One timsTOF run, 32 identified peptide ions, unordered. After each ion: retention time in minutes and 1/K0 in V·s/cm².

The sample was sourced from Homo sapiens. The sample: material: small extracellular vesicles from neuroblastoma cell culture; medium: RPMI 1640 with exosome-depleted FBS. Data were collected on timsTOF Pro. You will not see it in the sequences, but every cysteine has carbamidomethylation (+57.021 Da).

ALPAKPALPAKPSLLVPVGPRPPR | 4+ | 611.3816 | 31.7 min | 0.934
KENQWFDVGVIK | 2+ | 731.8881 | 34.6 min | 0.996
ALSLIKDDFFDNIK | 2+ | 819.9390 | 43.7 min | 1.123
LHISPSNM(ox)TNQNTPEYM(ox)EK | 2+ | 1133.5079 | 16.8 min | 1.174
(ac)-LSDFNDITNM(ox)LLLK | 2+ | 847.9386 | 55.1 min | 1.077
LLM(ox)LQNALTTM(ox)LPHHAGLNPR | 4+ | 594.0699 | 35.2 min | 0.913
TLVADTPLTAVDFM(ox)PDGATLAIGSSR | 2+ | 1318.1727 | 50.6 min | 1.336
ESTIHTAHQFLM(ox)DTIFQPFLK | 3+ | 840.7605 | 47.2 min | 1.057
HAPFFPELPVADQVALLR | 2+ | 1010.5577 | 50.6 min | 1.185
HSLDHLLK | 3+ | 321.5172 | 13.4 min | 0.688
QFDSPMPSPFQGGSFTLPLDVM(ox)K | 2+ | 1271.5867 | 56.4 min | 1.304
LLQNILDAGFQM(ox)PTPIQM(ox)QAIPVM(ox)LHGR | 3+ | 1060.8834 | 47.2 min | 1.068
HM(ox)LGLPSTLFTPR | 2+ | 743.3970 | 35.8 min | 1.041
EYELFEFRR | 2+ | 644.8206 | 32.6 min | 0.954
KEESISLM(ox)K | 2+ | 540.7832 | 11.2 min | 0.860
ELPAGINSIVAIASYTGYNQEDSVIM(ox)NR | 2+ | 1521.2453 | 54.3 min | 1.385
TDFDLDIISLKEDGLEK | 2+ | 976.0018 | 44.5 min | 1.168
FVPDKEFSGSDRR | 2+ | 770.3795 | 13.3 min | 1.033
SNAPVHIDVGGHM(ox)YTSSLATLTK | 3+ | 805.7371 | 31.2 min | 0.966
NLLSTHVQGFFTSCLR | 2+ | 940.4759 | 41.1 min | 1.162
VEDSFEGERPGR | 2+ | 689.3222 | 13.0 min | 0.953
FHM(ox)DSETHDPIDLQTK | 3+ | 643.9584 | 18.6 min | 0.828
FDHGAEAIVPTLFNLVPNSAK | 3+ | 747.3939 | 51.0 min | 0.926
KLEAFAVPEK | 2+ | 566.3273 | 20.9 min | 0.889
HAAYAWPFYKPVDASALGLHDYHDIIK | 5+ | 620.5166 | 41.6 min | 0.904
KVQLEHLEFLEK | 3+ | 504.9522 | 28.3 min | 0.823
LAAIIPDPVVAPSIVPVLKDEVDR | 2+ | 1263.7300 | 53.0 min | 1.361
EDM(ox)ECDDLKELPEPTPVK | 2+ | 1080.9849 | 28.1 min | 1.178
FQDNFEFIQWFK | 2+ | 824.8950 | 55.2 min | 1.063
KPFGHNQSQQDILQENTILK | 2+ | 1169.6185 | 25.7 min | 1.219
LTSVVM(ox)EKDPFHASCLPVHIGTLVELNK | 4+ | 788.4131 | 41.5 min | 1.012
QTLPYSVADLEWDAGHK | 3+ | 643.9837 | 38.7 min | 0.946